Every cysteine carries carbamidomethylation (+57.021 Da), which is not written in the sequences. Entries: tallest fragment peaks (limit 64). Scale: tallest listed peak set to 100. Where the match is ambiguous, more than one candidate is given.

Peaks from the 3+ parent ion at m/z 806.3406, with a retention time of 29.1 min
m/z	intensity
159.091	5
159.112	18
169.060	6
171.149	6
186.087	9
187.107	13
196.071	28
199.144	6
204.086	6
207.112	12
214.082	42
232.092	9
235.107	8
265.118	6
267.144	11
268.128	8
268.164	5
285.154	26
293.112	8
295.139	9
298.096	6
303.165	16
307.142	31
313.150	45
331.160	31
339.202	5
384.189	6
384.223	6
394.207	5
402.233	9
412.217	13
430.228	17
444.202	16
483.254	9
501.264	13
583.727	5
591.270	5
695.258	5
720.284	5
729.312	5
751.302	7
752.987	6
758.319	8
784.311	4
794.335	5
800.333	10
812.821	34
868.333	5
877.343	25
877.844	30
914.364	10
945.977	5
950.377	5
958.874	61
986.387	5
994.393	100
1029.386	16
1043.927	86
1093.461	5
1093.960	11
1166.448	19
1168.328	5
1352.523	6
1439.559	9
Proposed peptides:
1) GSSVVAYEGQSWHDYCFHCK (99%)
Modified residues: only the fixed ones | Chemical formula: C106H145N29O33S2 | Error: -0.1 ppm | Backbone bonds with an ion: 17 of 19 | Residues whose order the peaks leave open: G1-S2, C19-K20
Fragment ions: y2 at 307.142, y3 at 444.202, y4 at 591.270, y5 at 751.302, y6 at 914.364, y7 at 1029.386, y8 at 1166.448, y8^2 at 583.727, y9 at 1352.523, y10 at 1439.559, y10^2 at 720.284, y11^2 at 784.311, y12^2 at 812.821, y13^2 at 877.343, y14^2 at 958.874, y15^2 at 994.393, y16^2 at 1043.927, y17^2 at 1093.461, y17^3 at 729.312, y18^3 at 758.319, b3 at 232.092, b4 at 331.160, b5 at 430.228, b6 at 501.264, y13-18^2 at 868.333, b3-18 at 214.082, b4-18 at 313.150, b5-18 at 412.217, b6-18 at 483.254, a4 at 303.165, a5 at 402.233, precursor-18^3 at 800.333, int. SV-28 at 159.112, int. VV-28 at 171.149, int. GQ at 186.087, int. SV at 187.107, int. VV at 199.144, int. AY-28 at 207.112, int. AY at 235.107, int. YE-28 at 265.118, int. YE at 293.112, int. HC at 298.096, imm. W at 159.091, y13^2+i at 877.844, y17^2+i at 1093.960

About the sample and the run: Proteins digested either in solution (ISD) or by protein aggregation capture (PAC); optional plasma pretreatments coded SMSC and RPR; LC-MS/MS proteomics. Proteins were subjected to digestion with trypsin. Which fragmentation method? HCD.